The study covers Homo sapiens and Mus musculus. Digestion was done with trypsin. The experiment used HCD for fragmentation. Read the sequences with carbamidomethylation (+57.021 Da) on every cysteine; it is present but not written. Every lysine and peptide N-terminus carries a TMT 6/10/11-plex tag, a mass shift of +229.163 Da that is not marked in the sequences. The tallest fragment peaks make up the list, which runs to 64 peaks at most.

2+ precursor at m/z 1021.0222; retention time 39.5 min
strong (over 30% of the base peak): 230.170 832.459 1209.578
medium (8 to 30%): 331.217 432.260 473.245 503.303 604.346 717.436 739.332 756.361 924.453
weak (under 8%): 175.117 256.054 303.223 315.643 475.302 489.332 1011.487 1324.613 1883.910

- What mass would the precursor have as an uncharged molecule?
  Mass (neutral) 2040.030 Da, computed as (m/z − 1.00728) × 2.

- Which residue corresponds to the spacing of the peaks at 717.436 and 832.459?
  It works out to 115.023, which fits aspartate (D) (residue mass 115.027).

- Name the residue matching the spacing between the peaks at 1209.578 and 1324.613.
  Gap of 115.035 observed, consistent with residue mass 115.027 for aspartate (D).

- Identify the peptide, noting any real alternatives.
  TTATLDPTSPAPGEGPSGR
ID confidence: 99%
Other contenders: nothing close

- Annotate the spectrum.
  175.12: y1
230.17: tag ion
303.22: a1
331.22: b1
432.26: b2
473.25: y5
475.30: a3
503.30: b3
604.35: b4
717.44: b5
739.33: y8-NH3
756.36: y8
832.46: b6
924.45: y10
1011.49: y11
1209.58: y13
1324.61: y14

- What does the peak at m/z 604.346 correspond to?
  m/z 604.346 is identified as b4, representing the first 4 residues (TTAT), charge 1+.

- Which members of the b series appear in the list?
  b1, b2, b3, b4, b5 and b6.

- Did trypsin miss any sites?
  No missed cleavages.